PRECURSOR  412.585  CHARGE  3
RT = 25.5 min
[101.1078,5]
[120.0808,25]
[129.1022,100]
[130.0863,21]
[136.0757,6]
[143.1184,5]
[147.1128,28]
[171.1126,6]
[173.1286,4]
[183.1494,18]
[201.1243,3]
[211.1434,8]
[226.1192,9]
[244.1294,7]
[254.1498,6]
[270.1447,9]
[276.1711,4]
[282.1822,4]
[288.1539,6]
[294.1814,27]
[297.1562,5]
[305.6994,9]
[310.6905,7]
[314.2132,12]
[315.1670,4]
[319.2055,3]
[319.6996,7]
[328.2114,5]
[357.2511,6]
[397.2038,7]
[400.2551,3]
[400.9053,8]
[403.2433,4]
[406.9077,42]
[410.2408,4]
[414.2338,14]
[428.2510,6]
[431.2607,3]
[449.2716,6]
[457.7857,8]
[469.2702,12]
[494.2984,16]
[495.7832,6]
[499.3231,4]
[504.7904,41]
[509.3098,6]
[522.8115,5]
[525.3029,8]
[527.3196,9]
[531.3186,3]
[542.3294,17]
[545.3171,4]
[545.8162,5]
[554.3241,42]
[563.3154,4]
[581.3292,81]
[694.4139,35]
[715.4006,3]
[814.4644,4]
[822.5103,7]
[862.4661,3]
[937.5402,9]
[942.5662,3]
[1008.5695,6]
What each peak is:
147.1128 → y1
294.1814 → y2
494.2984 → y4
581.3292 → y5
694.4139 → y6
822.5103 → y7
937.5402 → y8
469.2702 → y8++
1008.5695 → y9
504.7904 → y9++
554.3241 → y10++
414.2338 → b4
542.3294 → b5
328.2114 → b6++
942.5662 → b9
545.3171 → b10++
129.1022 → y1-H2O
130.0863 → y1-NH3
276.1711 → y2-H2O
563.3154 → y5-H2O
403.2433 → y7-NH3++
495.7832 → y9-H2O++
545.8162 → y10-NH3++
211.1434 → b2-NH3
282.1822 → b3-NH3
397.2038 → b4-NH3
525.3029 → b5-NH3
319.2055 → b6-H2O++
319.6996 → b6-NH3++
101.1078 → a1
406.9077 → precursor-NH3+++
143.1184 → int VA-CO
171.1126 → int VA
173.1286 → int LS-CO
201.1243 → int LS
244.1294 → int DK
270.1447 → int LSS-H2O
288.1539 → int LSS
315.1670 → int ADK
428.2510 → int ADKL
120.0808 → imm. F
Proposed peptides: {"KVADKLSSLFK": 0.99}
Modified residues: none
Chemical formula: C57H98N14O16
Backbone bonds with an ion: 9 of 10
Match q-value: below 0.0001
Protein: Chaperone protein HtpG (Celly_0492, F0R9Z8)
Protein positions: 357-367
Precursor neutral mass: 1234.733 Da
Residues whose order the peaks leave open: S8-L9

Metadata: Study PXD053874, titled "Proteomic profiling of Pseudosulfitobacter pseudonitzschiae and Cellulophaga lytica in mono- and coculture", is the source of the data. The study's record names Cellulophaga lytica and Pseudosulfitobacter pseudonitzschiae. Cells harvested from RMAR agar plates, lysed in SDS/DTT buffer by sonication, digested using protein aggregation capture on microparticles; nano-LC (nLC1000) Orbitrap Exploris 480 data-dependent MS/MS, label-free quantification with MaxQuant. Sample details: material: cells from agar colonies; medium: RMAR agar (1.2% agar). Protease for the digest: trypsin. Note that the data were acquired on Orbitrap Exploris 480 with HCD fragmentation.